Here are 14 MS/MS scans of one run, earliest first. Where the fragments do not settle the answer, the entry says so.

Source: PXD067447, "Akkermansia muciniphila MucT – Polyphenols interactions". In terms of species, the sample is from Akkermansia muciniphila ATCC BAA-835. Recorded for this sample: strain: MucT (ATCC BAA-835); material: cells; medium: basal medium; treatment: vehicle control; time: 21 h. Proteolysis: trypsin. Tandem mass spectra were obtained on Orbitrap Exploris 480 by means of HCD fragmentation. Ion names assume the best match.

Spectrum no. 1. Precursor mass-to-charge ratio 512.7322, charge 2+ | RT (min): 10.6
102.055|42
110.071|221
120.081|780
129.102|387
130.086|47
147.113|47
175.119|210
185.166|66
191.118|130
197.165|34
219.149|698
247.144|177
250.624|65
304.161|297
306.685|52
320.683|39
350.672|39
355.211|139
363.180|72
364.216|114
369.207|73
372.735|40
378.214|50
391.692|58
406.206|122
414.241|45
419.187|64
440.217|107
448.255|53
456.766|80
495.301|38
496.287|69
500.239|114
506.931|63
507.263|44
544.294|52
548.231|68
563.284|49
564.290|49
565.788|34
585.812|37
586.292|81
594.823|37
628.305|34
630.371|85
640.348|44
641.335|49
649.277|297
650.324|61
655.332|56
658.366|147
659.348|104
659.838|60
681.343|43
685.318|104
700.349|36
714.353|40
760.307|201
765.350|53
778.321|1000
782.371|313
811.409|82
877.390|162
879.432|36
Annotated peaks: {"175.119": "y_1 +R", "304.161": "y_2 +E", "419.187": "y_3 +D", "548.231": "y_4 +E", "649.277": "y_5 +T", "778.321": "y_6 +E", "877.390": "y_7 +V", "247.144": "b_2 +FV", "760.307": "y_6-H2O", "219.149": "a_2", "102.055": "imm. E", "120.081": "imm. F"}
Call: FVETEDER
Assignment confidence: very strong, 99%
Alternative assignments: n/a
Mods: none; Theoretical neutral mass: 1023.4509 Da; Share of listed intensity explained: 49%; Cleavages seen: 7 of 7; Observed mass: 1023.450 Da; Order not shown by the fragments: none

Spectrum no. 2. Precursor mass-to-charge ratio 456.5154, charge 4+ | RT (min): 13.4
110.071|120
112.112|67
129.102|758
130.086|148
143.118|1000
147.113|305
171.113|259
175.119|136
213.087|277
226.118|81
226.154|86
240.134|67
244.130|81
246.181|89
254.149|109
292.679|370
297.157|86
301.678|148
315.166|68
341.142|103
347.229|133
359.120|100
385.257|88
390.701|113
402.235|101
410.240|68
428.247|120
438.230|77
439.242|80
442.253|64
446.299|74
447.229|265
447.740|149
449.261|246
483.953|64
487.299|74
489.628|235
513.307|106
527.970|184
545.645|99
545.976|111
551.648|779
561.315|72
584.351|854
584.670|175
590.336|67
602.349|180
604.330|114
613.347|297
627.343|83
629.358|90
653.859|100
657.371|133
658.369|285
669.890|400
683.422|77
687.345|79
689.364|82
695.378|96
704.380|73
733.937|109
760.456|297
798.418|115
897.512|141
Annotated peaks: {"147.113": "y_1 +K", "246.181": "y_2 +V", "347.229": "y_3 +T", "446.299": "y_4 +V", "760.456": "y_8", "897.512": "y_9 +H", "449.261": "y_9^2", "513.307": "y_10^2 +K", "613.347": "y_12^2 +AE", "669.890": "y_13^2 +L", "733.937": "y_14^2 +K", "489.628": "y_14^3", "527.970": "y_15^3 +D", "551.648": "y_16^3 +A", "584.670": "y_17^3 +V", "171.113": "b_2 +AV", "129.102": "y_1-H2O", "130.086": "y_1-NH3", "143.118": "a_2", "244.130": "int. DK", "315.166": "int. ADK", "428.247": "int. ADKL", "110.071": "imm. H"}
Call: AVADKLAEKHGGSIVTVK
Assignment confidence: very strong, 99%
Alternative assignments: n/a
Mods: none; Theoretical neutral mass: 1822.0312 Da; Share of listed intensity explained: 53%; Cleavages seen: 13 of 17; Observed mass: 1822.032 Da; Order not shown by the fragments: A7-E8, G11-I14

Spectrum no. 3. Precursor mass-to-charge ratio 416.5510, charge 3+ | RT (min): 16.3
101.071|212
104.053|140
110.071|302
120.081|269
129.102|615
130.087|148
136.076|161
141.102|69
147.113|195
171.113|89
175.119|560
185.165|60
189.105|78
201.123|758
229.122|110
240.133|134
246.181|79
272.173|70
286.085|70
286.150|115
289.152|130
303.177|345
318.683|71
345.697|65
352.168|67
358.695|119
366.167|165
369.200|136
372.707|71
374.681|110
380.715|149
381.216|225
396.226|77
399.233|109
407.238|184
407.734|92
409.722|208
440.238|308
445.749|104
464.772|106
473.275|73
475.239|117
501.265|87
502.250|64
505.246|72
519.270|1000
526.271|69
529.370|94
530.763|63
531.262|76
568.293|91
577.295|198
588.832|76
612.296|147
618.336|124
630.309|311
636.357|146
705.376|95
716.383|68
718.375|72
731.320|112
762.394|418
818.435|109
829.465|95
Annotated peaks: {"175.119": "y_1 +R", "303.177": "y_2 +Q", "519.270": "y_4 +CL", "618.336": "y_5 +V", "705.376": "y_6 +S", "762.394": "y_7 +G", "445.749": "y_8^2 +K", "229.122": "b_2 +DL", "630.309": "b_6", "286.150": "y_2-NH3", "399.233": "y_3-NH3", "502.250": "y_4-NH3", "501.265": "y_9-H2O^2", "612.296": "b_6-H2O", "201.123": "a_2", "101.071": "imm. Q"}
Call: DLEKGSVCLQR
Assignment confidence: very strong, 99%
Alternative assignments: n/a
Mods: none; Theoretical neutral mass: 1246.6340 Da; Share of listed intensity explained: 42%; Cleavages seen: 8 of 10; Observed mass: 1246.631 Da; Order not shown by the fragments: D1-L2, C8-L9
Probably co-isolated: KHDHVVLVPTMGALHAGHR, charge 5, m/z 415.83; its peaks: y_3 369.200, y_4 440.238, y_5 577.295, b_6 716.383, y_8 818.435, b_7 829.465

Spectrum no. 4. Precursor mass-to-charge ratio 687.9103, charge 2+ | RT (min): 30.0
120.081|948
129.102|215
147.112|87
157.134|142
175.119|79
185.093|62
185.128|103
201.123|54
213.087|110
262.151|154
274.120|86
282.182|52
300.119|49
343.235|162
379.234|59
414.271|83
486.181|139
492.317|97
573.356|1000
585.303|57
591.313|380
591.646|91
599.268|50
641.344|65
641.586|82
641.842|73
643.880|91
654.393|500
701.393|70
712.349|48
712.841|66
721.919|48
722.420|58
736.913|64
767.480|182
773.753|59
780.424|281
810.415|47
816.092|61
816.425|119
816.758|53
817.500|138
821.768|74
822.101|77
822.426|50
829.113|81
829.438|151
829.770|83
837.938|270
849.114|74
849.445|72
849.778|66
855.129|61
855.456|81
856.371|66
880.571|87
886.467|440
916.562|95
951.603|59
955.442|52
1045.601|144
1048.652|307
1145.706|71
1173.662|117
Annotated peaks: {"175.119": "y_1 +R", "654.393": "y_6", "767.480": "y_7 +I", "880.571": "y_8 +L", "951.603": "y_9 +A", "1048.652": "y_10 +P", "1145.706": "y_11 +P", "573.356": "y_11^2", "643.880": "y_13-NH3^2", "282.182": "int. PAL", "379.234": "int. PPAL", "492.317": "int. PPALI"}
Call: AGTPPALIPTPALR
Assignment confidence: very strong, 99%
Alternative assignments: n/a
Mods: none; Theoretical neutral mass: 1373.8031 Da; Share of listed intensity explained: 29%; Cleavages seen: 7 of 13; Observed mass: 1373.806 Da; Order not shown by the fragments: A1-T3, P9-L13
Probably co-isolated: GSFPDSADLQEVKFQAPVK, charge 3, m/z 688.35; its peaks: y_1 147.112, y_3 343.235, y_4 414.271, y_7 817.500, y_8 916.562, y_9 1045.601, y_10 1173.662

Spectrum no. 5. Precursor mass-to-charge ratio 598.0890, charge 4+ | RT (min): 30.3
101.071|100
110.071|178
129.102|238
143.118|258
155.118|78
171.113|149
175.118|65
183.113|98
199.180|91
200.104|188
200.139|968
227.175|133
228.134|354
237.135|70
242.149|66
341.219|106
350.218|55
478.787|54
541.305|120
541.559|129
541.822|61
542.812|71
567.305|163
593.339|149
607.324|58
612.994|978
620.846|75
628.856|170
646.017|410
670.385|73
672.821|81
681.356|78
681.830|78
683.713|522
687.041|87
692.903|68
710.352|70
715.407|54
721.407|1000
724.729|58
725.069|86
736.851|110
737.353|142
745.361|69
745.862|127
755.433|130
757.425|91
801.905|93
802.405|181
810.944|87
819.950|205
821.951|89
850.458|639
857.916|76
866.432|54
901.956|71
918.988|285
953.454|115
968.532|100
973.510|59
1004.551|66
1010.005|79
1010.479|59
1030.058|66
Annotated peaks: {"175.118": "y_1 +R", "478.787": "y_9^2", "542.812": "y_10^2 +Q", "593.339": "y_11^2 +T", "628.856": "y_12^2 +A", "692.903": "y_13^2 +K", "757.425": "y_14^2 +E", "821.951": "y_15^2 +E", "850.458": "y_16^2 +G", "567.305": "y_16^3", "918.988": "y_17^2 +H", "612.994": "y_17^3", "968.532": "y_18^2 +V", "646.017": "y_18^3", "683.713": "y_19^3 +L", "721.407": "y_20^3 +I", "541.305": "y_20^4", "228.134": "b_2 +NI", "341.219": "b_3 +I", "200.139": "a_2", "199.180": "int. II-CO", "200.104": "int. QA", "227.175": "int. II", "237.135": "int. VH", "242.149": "int. LAG", "350.218": "int. LVH", "101.071": "imm. Q", "110.071": "imm. H", "541.559": "y_20^4 13C"}
Call: NIILVHGEEKATQALAGALRER
Assignment confidence: very strong, 99%
Alternative assignments: n/a
Mods: none; Theoretical neutral mass: 2388.3237 Da; Share of listed intensity explained: 68%; Cleavages seen: 13 of 21; Observed mass: 2388.327 Da; Order not shown by the fragments: N1-I2, A14-E21

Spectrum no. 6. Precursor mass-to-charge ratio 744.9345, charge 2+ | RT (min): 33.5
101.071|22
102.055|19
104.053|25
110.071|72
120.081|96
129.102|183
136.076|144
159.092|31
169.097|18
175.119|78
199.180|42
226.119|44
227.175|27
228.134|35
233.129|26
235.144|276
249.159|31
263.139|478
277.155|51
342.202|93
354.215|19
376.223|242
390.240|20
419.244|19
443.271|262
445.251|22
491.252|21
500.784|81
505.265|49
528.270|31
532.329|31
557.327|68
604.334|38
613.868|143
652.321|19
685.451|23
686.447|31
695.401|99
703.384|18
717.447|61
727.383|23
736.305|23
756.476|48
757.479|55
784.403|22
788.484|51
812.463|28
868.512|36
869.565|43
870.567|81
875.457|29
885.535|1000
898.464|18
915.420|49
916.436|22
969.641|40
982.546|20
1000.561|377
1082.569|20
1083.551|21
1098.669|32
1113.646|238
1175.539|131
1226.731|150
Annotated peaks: {"175.119": "y_1 +R", "419.244": "y_3 +LM", "532.329": "y_4 +I", "717.447": "y_6 +GK", "788.484": "y_7 +A", "885.535": "y_8 +P", "443.271": "y_8^2", "1000.561": "y_9 +D", "500.784": "y_9^2", "1113.646": "y_10 +L", "557.327": "y_10^2", "1226.731": "y_11 +L", "613.868": "y_11^2", "695.401": "y_12^2 +Y", "263.139": "b_2 +VY", "376.223": "b_3 +L", "604.334": "b_5 +LD", "868.512": "y_8-NH3", "982.546": "y_9-H2O", "235.144": "a_2", "169.097": "int. PA", "199.180": "int. LL-CO", "226.119": "int. PAG", "227.175": "int. LL", "249.159": "int. YL-CO", "277.155": "int. YL", "342.202": "int. LLD", "354.215": "int. PAGK", "390.240": "int. YLL", "505.265": "int. YLLD", "104.053": "imm. M", "136.076": "imm. Y"}
Call: VYLLDPAGKILMR
Assignment confidence: very strong, 99%
Alternative assignments: n/a
Mods: none; Theoretical neutral mass: 1487.8534 Da; Share of listed intensity explained: 76%; Cleavages seen: 10 of 12; Observed mass: 1487.854 Da; Order not shown by the fragments: G8-K9, L11-M12

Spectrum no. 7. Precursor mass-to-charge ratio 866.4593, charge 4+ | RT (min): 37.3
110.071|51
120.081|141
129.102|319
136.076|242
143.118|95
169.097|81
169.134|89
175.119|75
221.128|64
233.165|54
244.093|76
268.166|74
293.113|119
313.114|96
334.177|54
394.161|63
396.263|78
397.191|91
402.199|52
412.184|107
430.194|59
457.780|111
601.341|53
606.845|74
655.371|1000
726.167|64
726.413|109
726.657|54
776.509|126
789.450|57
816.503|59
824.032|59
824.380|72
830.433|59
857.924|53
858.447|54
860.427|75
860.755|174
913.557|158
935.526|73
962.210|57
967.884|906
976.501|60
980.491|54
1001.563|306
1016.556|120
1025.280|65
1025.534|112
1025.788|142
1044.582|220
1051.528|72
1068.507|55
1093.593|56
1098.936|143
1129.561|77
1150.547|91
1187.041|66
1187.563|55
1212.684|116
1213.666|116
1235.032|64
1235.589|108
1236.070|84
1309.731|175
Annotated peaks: {"816.503": "y_7", "913.557": "y_8 +P", "1016.556": "y_9 +C", "1212.684": "y_11 +PV", "606.845": "y_11^2", "1309.731": "y_12 +P", "655.371": "y_12^2", "244.093": "b_3 +GDA", "430.194": "b_5 +SV", "129.102": "y_1-H2O", "313.114": "b_4-H2O", "412.184": "b_5-H2O", "402.199": "a_5", "268.166": "int. PLG", "396.263": "int. PLGK", "397.191": "int. PPVC", "120.081": "imm. F", "136.076": "imm. Y"}
Call: GDASVLMEQDGFQPLGKIPAVPPVCPPPKYIAK
Assignment confidence: weak, 60%
Alternative assignments: n/a
Observed mass: 3461.808 Da

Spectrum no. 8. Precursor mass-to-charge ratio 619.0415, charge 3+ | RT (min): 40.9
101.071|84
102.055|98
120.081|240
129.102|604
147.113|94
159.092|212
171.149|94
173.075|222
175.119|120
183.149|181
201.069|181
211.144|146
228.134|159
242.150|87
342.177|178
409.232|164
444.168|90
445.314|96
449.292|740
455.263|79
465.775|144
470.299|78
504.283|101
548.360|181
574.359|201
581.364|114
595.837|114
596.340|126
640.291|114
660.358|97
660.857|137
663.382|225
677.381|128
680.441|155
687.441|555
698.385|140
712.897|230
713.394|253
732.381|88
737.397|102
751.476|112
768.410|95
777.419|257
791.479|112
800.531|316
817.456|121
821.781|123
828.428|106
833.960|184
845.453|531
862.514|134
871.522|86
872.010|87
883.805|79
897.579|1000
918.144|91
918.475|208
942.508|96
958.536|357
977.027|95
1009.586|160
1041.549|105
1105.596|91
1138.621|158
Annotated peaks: {"147.113": "y_1 +K", "445.314": "y_4 +KVA", "574.359": "y_5 +E", "687.441": "y_6 +L", "800.531": "y_7 +L", "897.579": "y_8 +P", "449.292": "y_8^2", "871.522": "y_15^2", "228.134": "b_2 +IN", "342.177": "b_3 +N", "455.263": "b_4 +L", "698.385": "b_6 +KD", "845.453": "b_7 +F", "958.536": "b_8 +L", "129.102": "y_1-H2O", "862.514": "y_15-H2O^2", "828.428": "b_7-NH3", "817.456": "a_7", "183.149": "int. LP-CO", "211.144": "int. LP", "470.299": "int. LEKV", "504.283": "int. LKDF", "581.364": "int. PLLEK", "102.055": "imm. E", "120.081": "imm. F"}
Call: INNLKDFLPLLEKVAK
Assignment confidence: very strong, 99%
Alternative assignments: n/a
Mods: none; Theoretical neutral mass: 1854.0979 Da; Share of listed intensity explained: 54%; Cleavages seen: 12 of 15; Observed mass: 1854.103 Da; Order not shown by the fragments: K5-D6, K13-A15

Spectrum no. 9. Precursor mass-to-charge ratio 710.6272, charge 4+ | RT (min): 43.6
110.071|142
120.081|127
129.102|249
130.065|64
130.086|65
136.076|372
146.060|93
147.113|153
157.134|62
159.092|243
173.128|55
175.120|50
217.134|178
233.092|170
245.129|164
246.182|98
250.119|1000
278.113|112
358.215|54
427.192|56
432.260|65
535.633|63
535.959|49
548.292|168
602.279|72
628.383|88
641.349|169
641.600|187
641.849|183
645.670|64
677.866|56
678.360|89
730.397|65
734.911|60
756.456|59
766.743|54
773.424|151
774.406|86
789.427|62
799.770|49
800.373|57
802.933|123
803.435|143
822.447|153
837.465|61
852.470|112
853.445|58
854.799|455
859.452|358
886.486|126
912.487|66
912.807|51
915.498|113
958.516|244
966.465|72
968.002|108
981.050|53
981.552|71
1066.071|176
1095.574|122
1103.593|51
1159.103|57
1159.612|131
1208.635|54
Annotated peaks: {"147.113": "y_1 +K", "246.182": "y_2 +V", "432.260": "y_3 +W", "628.383": "y_5 +PV", "859.452": "y_8 +CGA", "958.516": "y_9 +V", "1095.574": "y_10 +H", "548.292": "y_10^2", "734.911": "y_13^2 +FLI", "981.050": "y_17^2", "1159.612": "y_20^2 +LED", "773.424": "y_20^3", "822.447": "y_21^3 +F", "854.799": "y_22^3 +P", "641.349": "y_22^4", "278.113": "b_2 +NY", "129.102": "y_1-H2O", "130.086": "y_1-NH3", "250.119": "a_2", "217.134": "int. PF-CO", "245.129": "int. PF", "358.215": "int. PFL", "602.279": "int. PFLED", "110.071": "imm. H", "120.081": "imm. F", "136.076": "imm. Y", "159.092": "imm. W", "641.600": "y_22^4 13C", "641.849": "y_22^4 13C2", "981.552": "y_17^2 13C"}
Call: NYPFLEDHNIKFLIHVCGAPVWVK
Assignment confidence: very strong, 99%
Alternative assignments: n/a
Mods: none; Theoretical neutral mass: 2838.4680 Da; Share of listed intensity explained: 68%; Cleavages seen: 12 of 23; Observed mass: 2838.480 Da; Order not shown by the fragments: N1-Y2, L5-D7, H8-K11, F12-I14, C17-A19, P20-V21

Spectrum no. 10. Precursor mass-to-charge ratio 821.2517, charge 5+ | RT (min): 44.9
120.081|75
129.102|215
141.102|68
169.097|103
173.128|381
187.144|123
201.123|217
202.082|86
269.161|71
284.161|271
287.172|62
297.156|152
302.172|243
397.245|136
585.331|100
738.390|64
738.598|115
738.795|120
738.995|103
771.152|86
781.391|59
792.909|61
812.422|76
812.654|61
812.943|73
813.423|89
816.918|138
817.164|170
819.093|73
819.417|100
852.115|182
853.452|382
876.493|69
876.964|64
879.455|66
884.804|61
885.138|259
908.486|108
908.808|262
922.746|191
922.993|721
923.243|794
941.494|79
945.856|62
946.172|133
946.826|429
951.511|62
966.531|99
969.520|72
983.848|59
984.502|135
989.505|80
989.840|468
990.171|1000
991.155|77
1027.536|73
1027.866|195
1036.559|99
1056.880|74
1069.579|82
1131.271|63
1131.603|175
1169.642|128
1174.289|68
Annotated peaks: {"853.452": "y_7", "966.531": "y_8 +L", "1131.271": "y_30^3", "201.123": "b_2 +TV", "302.172": "b_3 +T", "885.138": "b_25^3", "738.390": "y_6-H2O", "284.161": "b_3-H2O", "397.245": "b_4-H2O", "879.455": "b_9-H2O", "173.128": "a_2", "297.156": "int. PAQ", "1131.603": "y_30^3 13C"}
Call: TVTIPAQGEVSDAVLWKIEKEGAETLELKLPVQPQER
Assignment confidence: weak, 60%
Alternative assignments: n/a
Observed mass: 4101.222 Da

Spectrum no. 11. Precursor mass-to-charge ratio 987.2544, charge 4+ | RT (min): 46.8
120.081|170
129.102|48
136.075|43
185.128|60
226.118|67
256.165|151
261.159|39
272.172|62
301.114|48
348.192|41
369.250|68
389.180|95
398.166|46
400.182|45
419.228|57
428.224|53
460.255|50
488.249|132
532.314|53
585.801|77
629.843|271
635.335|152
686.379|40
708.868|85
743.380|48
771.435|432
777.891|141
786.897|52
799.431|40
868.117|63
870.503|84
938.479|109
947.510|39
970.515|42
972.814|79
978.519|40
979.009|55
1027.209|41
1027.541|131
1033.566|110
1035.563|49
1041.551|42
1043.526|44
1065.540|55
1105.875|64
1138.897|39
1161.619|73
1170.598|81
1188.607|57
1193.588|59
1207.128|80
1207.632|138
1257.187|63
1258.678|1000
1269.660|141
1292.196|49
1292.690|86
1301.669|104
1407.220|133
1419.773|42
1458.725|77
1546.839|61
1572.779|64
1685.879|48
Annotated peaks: {"979.009": "y_16^2", "1188.607": "y_20^2", "1301.669": "y_22^2 +PE", "868.117": "y_22^3", "1407.220": "y_24^2 +PN", "938.479": "y_24^3", "1458.725": "y_25^2 +C", "972.814": "y_25^3", "1105.875": "y_29^3", "1138.897": "y_30^3 +V", "185.128": "b_2 +AL", "256.165": "b_3 +A", "369.250": "b_4 +L", "532.314": "b_5 +Y", "970.515": "y_16-NH3^2", "301.114": "int. GDQ", "348.192": "int. ALY", "398.166": "int. NPEG", "400.182": "int. VGDQ", "120.081": "imm. F", "136.075": "imm. Y"}
Call: ALALYVGDQVCPNPEGFSQLKEEVSAFNRNFRLPH
Assignment confidence: strong, 90%
Alternative assignments: n/a
Mods: none; Theoretical neutral mass: 3944.9632 Da; Share of listed intensity explained: 25%; Cleavages seen: 10 of 34; Observed mass: 3944.988 Da; Order not shown by the fragments: A1-L2, G7-V10, P12-N13, P14-E15, G16-Q19, L20-H35
Probably co-isolated: FLTQPFHVAEVFSSIPGAYVPVAETVR, charge 3, m/z 987.85; its peaks: b_2 261.159, y_7 771.435, y_8 870.503, y_9 1033.566, b_9 1041.551, b_10 1170.598, y_12 1258.678, b_11 1269.660

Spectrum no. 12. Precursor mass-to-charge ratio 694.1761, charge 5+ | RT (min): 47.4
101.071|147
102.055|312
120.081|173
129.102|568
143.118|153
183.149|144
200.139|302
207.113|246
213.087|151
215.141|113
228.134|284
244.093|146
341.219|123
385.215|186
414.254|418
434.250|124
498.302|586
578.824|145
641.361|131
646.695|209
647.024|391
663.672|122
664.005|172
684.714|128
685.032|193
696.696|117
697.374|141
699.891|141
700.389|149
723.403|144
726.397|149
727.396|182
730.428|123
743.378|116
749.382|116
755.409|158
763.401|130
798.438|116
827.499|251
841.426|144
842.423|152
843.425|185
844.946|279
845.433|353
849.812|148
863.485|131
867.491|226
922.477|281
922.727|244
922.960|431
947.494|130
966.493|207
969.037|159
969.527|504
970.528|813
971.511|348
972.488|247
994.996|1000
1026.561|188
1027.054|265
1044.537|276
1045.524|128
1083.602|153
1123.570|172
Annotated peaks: {"763.401": "y_13^2", "966.493": "y_17^2", "994.996": "y_18^2 +G", "663.672": "y_18^3", "1044.537": "y_19^2 +V", "696.696": "y_19^3", "1123.570": "y_21^2 +GT", "749.382": "y_21^3", "867.491": "b_8", "434.250": "b_8^2", "213.087": "b_2-H2O", "1027.054": "b_21-H2O^2", "228.134": "int. GLG", "101.071": "imm. Q", "102.055": "imm. E", "664.005": "y_18^3 13C"}
Call: TEKPIQLGLAGLGTVGSGVYETLCRNHALLEAR
Assignment confidence: strong, 90%
Alternative assignments: n/a
Mods: none; Theoretical neutral mass: 3465.8402 Da; Share of listed intensity explained: 26%; Cleavages seen: 6 of 32; Observed mass: 3465.844 Da; Order not shown by the fragments: T1-G8, L9-L12, G13-T14, S17-Y20, E21-R33

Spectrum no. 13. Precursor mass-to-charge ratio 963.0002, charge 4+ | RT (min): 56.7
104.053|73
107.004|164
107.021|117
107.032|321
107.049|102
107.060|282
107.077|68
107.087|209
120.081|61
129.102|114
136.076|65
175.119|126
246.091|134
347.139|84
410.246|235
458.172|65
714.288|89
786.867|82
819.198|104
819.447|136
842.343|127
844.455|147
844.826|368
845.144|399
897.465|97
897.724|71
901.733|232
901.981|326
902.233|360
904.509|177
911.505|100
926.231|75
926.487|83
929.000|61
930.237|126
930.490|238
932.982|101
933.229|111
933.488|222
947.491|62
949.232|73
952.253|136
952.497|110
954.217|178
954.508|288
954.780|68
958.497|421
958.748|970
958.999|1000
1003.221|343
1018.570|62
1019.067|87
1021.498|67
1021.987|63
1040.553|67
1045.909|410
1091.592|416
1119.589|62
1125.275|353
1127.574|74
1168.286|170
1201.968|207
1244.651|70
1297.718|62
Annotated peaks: {"175.119": "y_1 +R", "410.246": "y_6^2", "904.509": "y_15^2", "1018.570": "y_17^2 +LD", "844.826": "y_21^3", "911.505": "y_23^3 +AE", "1003.221": "y_25^3 +FQ", "1045.909": "y_26^3 +Q", "1091.592": "y_27^3 +H", "1125.275": "y_28^3 +T", "1168.286": "y_29^3 +E", "1201.968": "y_30^3 +T", "901.733": "y_30^4", "930.237": "y_31^4 +N", "246.091": "b_2 +MN", "347.139": "b_3 +T", "714.288": "b_6 +ETH", "842.343": "b_7 +Q", "786.867": "b_13^2", "1021.498": "b_17^2", "1127.574": "b_19^2 +IV", "458.172": "b_4-H2O", "958.497": "prec-H2O^4", "958.748": "prec-NH3^4", "104.053": "imm. M", "120.081": "imm. F", "136.076": "imm. Y", "901.981": "y_30^4 13C", "902.233": "y_30^4 13C2", "930.490": "y_31^4 13C", "958.999": "prec-NH3^4 13C", "1019.067": "y_17^2 13C"}
Call: MNTETHQFQAEVRQLLDIVINALYSDREIFVR
Assignment confidence: strong, 90%
Alternative assignments: n/a
Mods: none; Theoretical neutral mass: 3847.9679 Da; Share of listed intensity explained: 64%; Cleavages seen: 15 of 31; Observed mass: 3847.972 Da; Order not shown by the fragments: F8-Q9, A10-E11, V12-R13, Q14-L15, L16-D17, I18-V19, I20-D26, R27-V31

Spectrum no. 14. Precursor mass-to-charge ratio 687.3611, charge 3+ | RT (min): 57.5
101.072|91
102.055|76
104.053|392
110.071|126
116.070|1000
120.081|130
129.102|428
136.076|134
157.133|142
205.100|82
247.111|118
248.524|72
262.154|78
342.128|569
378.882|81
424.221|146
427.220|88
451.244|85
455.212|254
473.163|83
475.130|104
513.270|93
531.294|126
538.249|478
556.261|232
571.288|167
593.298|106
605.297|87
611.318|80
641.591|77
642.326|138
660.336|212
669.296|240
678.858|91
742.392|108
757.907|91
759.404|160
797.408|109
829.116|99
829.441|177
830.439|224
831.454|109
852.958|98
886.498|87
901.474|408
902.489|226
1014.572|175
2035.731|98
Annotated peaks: {"116.070": "y_1 +P", "247.111": "y_2 +M", "660.336": "b_7", "759.404": "b_8 +V", "830.439": "b_9 +A", "901.474": "b_10 +A", "1014.572": "b_11 +I", "424.221": "b_5-H2O", "571.288": "b_6-H2O", "642.326": "b_7-H2O", "102.055": "a_1", "342.128": "int. PED", "455.212": "int. PEDL", "556.261": "int. PEDLT", "104.053": "imm. M", "120.081": "imm. F"}
Call: EGIAAFAVAAILMPEDLTMP
Assignment confidence: strong, 90%
Alternative assignments: n/a
Mods: none; Theoretical neutral mass: 2059.0370 Da; Share of listed intensity explained: 51%; Cleavages seen: 7 of 19; Observed mass: 2059.061 Da; Order not shown by the fragments: E1-A7, L12-T18